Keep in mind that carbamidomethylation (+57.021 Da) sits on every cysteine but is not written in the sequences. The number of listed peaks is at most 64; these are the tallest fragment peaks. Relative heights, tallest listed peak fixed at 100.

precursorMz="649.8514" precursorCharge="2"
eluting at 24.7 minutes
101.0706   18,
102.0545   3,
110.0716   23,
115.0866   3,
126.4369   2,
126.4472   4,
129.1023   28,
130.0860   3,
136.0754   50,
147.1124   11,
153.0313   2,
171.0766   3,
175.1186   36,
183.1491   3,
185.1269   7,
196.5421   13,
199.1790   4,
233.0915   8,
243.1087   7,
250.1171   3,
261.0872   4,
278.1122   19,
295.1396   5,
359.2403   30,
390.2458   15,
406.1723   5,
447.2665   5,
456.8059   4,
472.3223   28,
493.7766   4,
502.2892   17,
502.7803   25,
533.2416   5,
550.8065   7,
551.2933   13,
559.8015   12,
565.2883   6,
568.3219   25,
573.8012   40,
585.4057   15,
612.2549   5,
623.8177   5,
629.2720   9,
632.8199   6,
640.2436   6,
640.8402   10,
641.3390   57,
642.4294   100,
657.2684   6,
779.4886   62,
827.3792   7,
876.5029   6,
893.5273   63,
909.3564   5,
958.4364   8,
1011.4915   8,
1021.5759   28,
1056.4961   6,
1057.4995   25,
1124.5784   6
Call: YNQNHGIIALR (99%)
Modified residues: none
Chemical formula: C57H91N19O16
Theoretical neutral mass: 1297.6891 Da
Matched intensity: 74%
Bond coverage: 10 of 10
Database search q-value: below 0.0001
Organism: Sordaria macrospora
Marked peaks: 101.0706 imm. Q, 110.0716 imm. H, 136.0754 imm. Y, 175.1186 y1, 185.1269 int(IA), 243.1087 int(NQ), 250.1171 a2, 261.0872 b2-17, 278.1122 b2, 359.2403 y3, 390.2458 y7^2+, 406.1723 b3, 447.2665 y8^2+, 472.3223 y4, 502.7803 y9-17^2+, 559.8015 y10-17^2+, 568.3219 y10^2+, 585.4057 y5, 629.2720 a5, 640.2436 b5-17, 640.8402 p-18^2+, 641.3390 p-17^2+, 642.4294 y6, 657.2684 b5, 779.4886 y7, 827.3792 b7, 876.5029 y8-17, 893.5273 y8, 1011.4915 b9, 1021.5759 y9, 1124.5784 b10

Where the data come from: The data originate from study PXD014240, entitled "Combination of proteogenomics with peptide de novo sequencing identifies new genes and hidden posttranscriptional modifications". This sample is of Sordaria macrospora origin. The sample: strain: R19027 (wild type); genotype: wild type; genome: PRJNA391581; material: mycelium; time: 7 days; medium: BMM liquid medium; method: trypsin digestion, pH 8. Proteolysis was carried out with trypsin.